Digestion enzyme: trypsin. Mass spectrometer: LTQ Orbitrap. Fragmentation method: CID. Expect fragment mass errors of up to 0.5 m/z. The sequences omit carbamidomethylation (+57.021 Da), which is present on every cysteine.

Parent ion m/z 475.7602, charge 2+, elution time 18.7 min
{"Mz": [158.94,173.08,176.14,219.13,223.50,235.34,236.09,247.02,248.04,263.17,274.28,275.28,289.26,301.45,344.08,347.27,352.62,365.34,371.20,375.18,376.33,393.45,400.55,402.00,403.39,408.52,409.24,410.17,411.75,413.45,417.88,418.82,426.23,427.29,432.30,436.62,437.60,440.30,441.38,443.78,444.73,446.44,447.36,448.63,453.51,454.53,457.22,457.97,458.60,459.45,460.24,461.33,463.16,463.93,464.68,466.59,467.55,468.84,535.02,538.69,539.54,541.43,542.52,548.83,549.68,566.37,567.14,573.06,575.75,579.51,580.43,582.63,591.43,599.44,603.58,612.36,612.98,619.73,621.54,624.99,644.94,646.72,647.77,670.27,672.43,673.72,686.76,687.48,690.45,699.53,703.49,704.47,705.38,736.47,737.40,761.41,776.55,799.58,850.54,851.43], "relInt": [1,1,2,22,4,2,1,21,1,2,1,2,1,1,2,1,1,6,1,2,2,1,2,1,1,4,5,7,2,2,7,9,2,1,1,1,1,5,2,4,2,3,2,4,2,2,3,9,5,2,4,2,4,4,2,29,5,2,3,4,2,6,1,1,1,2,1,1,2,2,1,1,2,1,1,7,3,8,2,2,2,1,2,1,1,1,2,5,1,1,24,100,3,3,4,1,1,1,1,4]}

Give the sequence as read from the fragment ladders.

The precursor's neutral mass is 949.506 Da, given m/z 475.7602 and charge 2+.

y ladder, read from the C-terminal end, beginning with water plus a proton (19.018):
y(n) 440.30: +421.28 = a gap, left open
y(n) 541.43: +101.13 = T
y(n) 704.47: +163.04 = Y
y(n) 851.43: +146.96 = F
How far from the last y ion to MH+? 99.08 = V

Take a proton (1.007) as the start and read the b series from the N-terminus:
b2 247.02: +246.01 = a gap, perhaps D + M, or F + V, or M(+15.99) + V
b3 410.17: +163.15 = Y
b5 612.36: +202.19 = a gap, perhaps A + M, or D + S, or T + T
From the end of the b ladder to the whole peptide (MH+, less water): 320.14 = maybe C(+57.02) + C(+57.02)

Given the precursor mass, the b ion at 612.36 and the y ion at 440.30 break bonds that are 101.14 apart: T

Partial sequence: VFYTT(320.14 Da).

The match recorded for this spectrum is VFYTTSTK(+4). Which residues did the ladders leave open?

Gap 320.14 -> STK(+4) (320.200)
Calculated mass 949.506 Da; observed 949.506 Da.

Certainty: near certain
Identified fragments: 440.30 (y4+) | 541.43 (y5+ +T) | 704.47 (y6+ +Y) | 851.43 (y7+ +F) | 247.02 (b2+ +VF) | 410.17 (b3+ +Y) | 612.36 (b5+ +TT) | 687.48 (y6-NH3+) | 219.13 (a2+) | 466.59 (parent-H2O++) | 441.38 (y4+ isotope) | 542.52 (y5+ isotope) | 705.38 (y6+ isotope)